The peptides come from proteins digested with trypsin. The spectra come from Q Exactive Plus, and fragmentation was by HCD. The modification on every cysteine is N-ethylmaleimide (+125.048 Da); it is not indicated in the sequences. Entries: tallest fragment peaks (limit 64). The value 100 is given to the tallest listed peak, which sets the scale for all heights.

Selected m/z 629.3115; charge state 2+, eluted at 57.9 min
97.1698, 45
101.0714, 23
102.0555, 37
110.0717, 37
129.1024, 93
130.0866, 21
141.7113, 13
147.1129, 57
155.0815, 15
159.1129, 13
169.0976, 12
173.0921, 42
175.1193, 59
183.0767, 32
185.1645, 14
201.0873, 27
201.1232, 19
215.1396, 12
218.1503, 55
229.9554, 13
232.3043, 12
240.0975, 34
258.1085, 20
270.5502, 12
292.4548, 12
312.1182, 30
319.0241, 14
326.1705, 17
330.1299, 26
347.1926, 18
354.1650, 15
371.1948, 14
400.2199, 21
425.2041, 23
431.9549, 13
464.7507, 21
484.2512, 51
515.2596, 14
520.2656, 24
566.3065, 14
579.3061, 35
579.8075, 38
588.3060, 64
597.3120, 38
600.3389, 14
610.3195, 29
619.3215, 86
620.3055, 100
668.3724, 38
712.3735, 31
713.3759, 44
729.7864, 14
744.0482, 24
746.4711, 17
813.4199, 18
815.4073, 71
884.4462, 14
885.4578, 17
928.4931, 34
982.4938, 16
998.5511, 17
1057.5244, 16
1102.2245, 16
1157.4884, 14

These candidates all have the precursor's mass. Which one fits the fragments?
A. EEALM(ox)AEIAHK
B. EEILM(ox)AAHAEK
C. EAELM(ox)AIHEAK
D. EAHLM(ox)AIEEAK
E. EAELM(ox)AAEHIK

EAELM(ox)AIHEAK, labeled C. The b and y ion matches total 6 for A, 3 for B, 10 for C, 5 for D and 8 for E.

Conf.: 99%
Marked peaks:
| m/z | ion |
|---|---|
| 102.0555 | a_1 |
| 110.0717 | imm. H |
| 129.1024 | y_1-H2O |
| 130.0866 | y_1-NH3 |
| 147.1129 | y_1 |
| 173.0921 | a_2 |
| 183.0767 | b_2-H2O |
| 201.0873 | b_2 |
| 201.1232 | y_2-NH3 |
| 218.1503 | y_2 |
| 312.1182 | b_3-H2O |
| 330.1299 | b_3 |
| 347.1926 | y_3 |
| 425.2041 | b_4-H2O |
| 464.7507 | y_8 2+ |
| 484.2512 | y_4 |
| 520.2656 | y_9-H2O 2+ |
| 597.3120 | parent-CH4SO 2+ |
| 620.3055 | parent-H2O 2+ |
| 668.3724 | y_6 |
| 815.4073 | y_7 |
| 928.4931 | y_8 |